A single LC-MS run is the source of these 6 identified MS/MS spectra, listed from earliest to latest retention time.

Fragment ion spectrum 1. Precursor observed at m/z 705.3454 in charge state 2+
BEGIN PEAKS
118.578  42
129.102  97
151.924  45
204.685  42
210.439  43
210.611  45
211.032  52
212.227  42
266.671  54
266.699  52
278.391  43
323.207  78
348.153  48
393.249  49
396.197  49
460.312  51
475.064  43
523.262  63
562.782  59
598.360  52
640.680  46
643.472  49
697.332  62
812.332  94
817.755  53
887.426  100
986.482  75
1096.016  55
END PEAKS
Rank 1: ATNHVEC(cam)PPKEK
Probability correct: 90%
Mods: carbamidomethylation on C7
Precursor mass error: -0.5 ppm
Backbone bonds with an ion: 3 of 11
Fragment annotation: y(1)-H2O = 129.10, int. PPK = 323.21, b(5) = 523.26, y(5) = 598.36, b(7) = 812.33, y(7) = 887.43, y(8) = 986.48

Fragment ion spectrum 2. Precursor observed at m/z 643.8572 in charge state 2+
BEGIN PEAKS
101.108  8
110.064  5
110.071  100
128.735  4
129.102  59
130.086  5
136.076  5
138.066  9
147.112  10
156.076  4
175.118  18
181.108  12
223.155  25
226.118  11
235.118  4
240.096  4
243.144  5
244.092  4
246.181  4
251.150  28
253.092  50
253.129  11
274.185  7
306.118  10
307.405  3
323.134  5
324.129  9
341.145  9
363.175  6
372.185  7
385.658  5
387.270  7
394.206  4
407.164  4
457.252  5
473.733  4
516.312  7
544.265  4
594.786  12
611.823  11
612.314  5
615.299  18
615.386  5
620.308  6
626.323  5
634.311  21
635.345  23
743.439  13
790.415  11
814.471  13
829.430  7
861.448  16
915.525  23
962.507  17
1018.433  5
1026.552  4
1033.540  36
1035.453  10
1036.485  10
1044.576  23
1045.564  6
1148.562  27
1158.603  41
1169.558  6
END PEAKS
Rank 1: KNETAQVEVLR
Probability correct: 99%
Mods: none
Precursor mass error: +0.6 ppm
Backbone bonds with an ion: 9 of 10
Fragment annotation: a(1) = 101.11, y(1) = 175.12, b(2)-NH3 = 226.12, b(2) = 243.14, b(3) = 372.19, y(3) = 387.27, y(4) = 516.31, b(5) = 544.27, y(5) = 615.39, prec-NH3++ = 635.35, y(6) = 743.44, y(7) = 814.47, y(8) = 915.53, y(9)-H2O = 1026.55, y(9) = 1044.58, y(10) = 1158.60

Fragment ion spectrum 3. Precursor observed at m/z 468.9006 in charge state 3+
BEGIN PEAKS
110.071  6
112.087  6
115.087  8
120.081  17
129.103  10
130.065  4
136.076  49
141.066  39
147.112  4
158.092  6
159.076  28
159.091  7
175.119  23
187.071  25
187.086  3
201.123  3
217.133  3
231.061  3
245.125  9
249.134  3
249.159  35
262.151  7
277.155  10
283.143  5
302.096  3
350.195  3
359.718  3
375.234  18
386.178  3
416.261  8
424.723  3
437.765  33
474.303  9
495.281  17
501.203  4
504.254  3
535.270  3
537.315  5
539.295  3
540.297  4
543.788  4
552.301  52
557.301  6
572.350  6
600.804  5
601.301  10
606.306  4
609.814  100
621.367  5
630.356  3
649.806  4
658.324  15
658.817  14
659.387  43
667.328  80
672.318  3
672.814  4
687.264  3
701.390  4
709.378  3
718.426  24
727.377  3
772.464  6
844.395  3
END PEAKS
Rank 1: ADDNDRPFVLSR
Probability correct: 99%
Mods: none
Precursor mass error: +0.4 ppm
Backbone bonds with an ion: 11 of 11
Fragment annotation: immonium R-NH3 = 112.09, immonium F = 120.08, y(1)-NH3 = 158.09, a(2) = 159.08, y(1) = 175.12, b(2) = 187.07, int. LS = 201.12, int. DD = 231.06, y(2)-NH3 = 245.13, y(2) = 262.15, b(3) = 302.10, y(6)++ = 359.72, y(3) = 375.23, int. NDR = 386.18, y(7)++ = 437.77, y(4) = 474.30, y(8)++ = 495.28, int. DNDR = 501.20, y(9)-NH3++ = 543.79, y(9)++ = 552.30, y(10)-H2O++ = 600.80, y(10)-NH3++ = 601.30, y(10)++ = 609.81, y(5) = 621.37, y(11)-H2O++ = 658.32, y(11)-NH3++ = 658.82, y(11)++ = 667.33, b(6) = 687.26, y(6) = 718.43
Probably mixed in: YLSGVGIAR/2 at m/z 468.27, with b(2) = 277.16, y(4) = 416.26, y(6) = 572.35, y(7) = 659.39, y(8) = 772.46

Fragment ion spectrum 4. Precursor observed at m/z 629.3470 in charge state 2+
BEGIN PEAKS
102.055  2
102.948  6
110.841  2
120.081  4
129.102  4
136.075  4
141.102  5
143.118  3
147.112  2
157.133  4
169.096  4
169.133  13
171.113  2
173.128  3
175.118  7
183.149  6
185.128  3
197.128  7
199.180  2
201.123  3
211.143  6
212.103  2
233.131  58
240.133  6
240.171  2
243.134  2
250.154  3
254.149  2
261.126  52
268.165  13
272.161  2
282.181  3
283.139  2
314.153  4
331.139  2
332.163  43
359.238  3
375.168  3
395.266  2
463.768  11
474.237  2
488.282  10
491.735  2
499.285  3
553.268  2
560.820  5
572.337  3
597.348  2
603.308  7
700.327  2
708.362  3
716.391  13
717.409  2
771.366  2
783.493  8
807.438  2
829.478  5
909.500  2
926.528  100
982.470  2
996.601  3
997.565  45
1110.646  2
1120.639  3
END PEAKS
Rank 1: M(ox)IAPIIDELAR
Probability correct: 99%
Mods: oxidation on M1
Precursor mass error: -0.3 ppm
Backbone bonds with an ion: 9 of 10
Fragment annotation: immonium E = 102.06, int. AP-CO = 141.10, int. IA-CO = 157.13, int. AP = 169.10, y(1) = 175.12, int. PI-CO = 183.15, int. IA = 185.13, b(2)-CH4SO = 197.13, int. PI = 211.14, a(2) = 233.13, int. EL = 243.13, b(2) = 261.13, b(3)-CH4SO = 268.17, int. IAP = 282.18, b(3)-H2O = 314.15, b(3) = 332.16, y(3) = 359.24, int. IAPI = 395.27, y(8)++ = 463.77, y(4) = 488.28, y(9)++ = 499.29, prec-CH4SO++ = 597.35, y(5) = 603.31, y(6) = 716.39, y(7) = 829.48, y(8)-NH3 = 909.50, y(8) = 926.53, y(9) = 997.57, y(10) = 1110.65

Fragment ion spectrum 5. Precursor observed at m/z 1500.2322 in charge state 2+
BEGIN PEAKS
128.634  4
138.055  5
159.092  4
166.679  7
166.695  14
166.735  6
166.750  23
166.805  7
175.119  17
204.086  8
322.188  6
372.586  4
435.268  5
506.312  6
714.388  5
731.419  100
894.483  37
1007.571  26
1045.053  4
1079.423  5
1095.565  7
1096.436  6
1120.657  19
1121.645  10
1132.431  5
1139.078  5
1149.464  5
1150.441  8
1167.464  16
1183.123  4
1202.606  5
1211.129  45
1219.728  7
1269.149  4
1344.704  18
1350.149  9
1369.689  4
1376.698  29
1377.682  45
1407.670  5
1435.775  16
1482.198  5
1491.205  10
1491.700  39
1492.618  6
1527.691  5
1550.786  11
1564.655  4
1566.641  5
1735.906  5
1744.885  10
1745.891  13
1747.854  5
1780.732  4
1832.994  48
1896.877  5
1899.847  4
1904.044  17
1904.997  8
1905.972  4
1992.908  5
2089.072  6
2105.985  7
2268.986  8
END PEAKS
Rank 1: WNYDGSSTGQAPGKDSEVILYPQAIFR
Probability correct: 99%
Mods: none
Precursor mass error: +1.2 ppm
Backbone bonds with an ion: 18 of 26
Fragment annotation: immonium W = 159.09, y(1) = 175.12, y(2) = 322.19, y(3) = 435.27, y(4) = 506.31, y(6)-NH3 = 714.39, y(6) = 731.42, y(7) = 894.48, y(8) = 1007.57, y(19)++ = 1045.05, b(10)-NH3 = 1079.42, y(20)++ = 1095.57, b(10) = 1096.44, y(9) = 1120.66, y(21)++ = 1139.08, b(11)-H2O = 1149.46, b(11)-NH3 = 1150.44, b(11) = 1167.46, y(23)-NH3++ = 1202.61, y(23)++ = 1211.13, y(10) = 1219.73, y(25)++ = 1350.15, y(12) = 1435.78, prec-H2O++ = 1491.21, prec-NH3++ = 1491.70, b(15) = 1564.66, y(15) = 1735.91, b(17) = 1780.73, y(16) = 1832.99, y(17) = 1904.04, b(19) = 1992.91, y(19) = 2089.07, b(20) = 2105.99

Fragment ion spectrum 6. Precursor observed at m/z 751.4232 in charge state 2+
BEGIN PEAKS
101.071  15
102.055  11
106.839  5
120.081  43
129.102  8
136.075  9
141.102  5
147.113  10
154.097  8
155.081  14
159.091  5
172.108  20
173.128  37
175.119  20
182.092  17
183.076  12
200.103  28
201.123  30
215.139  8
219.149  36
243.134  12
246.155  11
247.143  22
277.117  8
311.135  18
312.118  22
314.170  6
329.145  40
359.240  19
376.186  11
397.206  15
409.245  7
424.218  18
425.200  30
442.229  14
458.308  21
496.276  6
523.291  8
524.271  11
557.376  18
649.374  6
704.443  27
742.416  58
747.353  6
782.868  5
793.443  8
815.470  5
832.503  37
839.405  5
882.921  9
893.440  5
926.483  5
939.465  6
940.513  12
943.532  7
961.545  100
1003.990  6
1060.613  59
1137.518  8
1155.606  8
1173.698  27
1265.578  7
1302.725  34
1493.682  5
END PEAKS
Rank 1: QAELVEQFVVLAR
Probability correct: 99%
Mods: none
Precursor mass error: +1.2 ppm
Backbone bonds with an ion: 11 of 12
Fragment annotation: a(1) = 101.07, immonium E = 102.06, immonium F = 120.08, a(2) = 172.11, y(1) = 175.12, b(2)-H2O = 182.09, b(2)-NH3 = 183.08, b(2) = 200.10, int. EL-CO = 215.14, int. FV-CO = 219.15, int. EL = 243.13, y(2) = 246.16, int. FV = 247.14, b(3)-H2O = 311.14, b(3)-NH3 = 312.12, int. AEL = 314.17, b(3) = 329.15, y(3) = 359.24, b(4)-H2O = 424.22, b(4)-NH3 = 425.20, b(4) = 442.23, y(4) = 458.31, b(5)-H2O = 523.29, b(5)-NH3 = 524.27, y(5) = 557.38, y(6) = 704.44, prec-H2O++ = 742.42, y(7)-NH3 = 815.47, y(7) = 832.50, y(8)-H2O = 943.53, y(8) = 961.55, y(9) = 1060.61, y(10) = 1173.70
Probably mixed in: TVFSQFGDLVYVK/2 at m/z 751.90, with y(1) = 147.11, b(2) = 201.12, y(3) = 409.25, y(7) = 793.44, y(8) = 940.51, y(10) = 1155.61

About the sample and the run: This one is from Marchantia polymorpha. The sample: run type: fraction series; material: thallus with rhizoids; pooled conditions: Tak-1, Tak-2, Mpfer-1, Mpmri-1; extract: strong cation exchange fractionation; fraction: SCX fraction 8. Proteins were digested with trypsin. Note that the data were acquired on Q Exactive Plus with HCD fragmentation.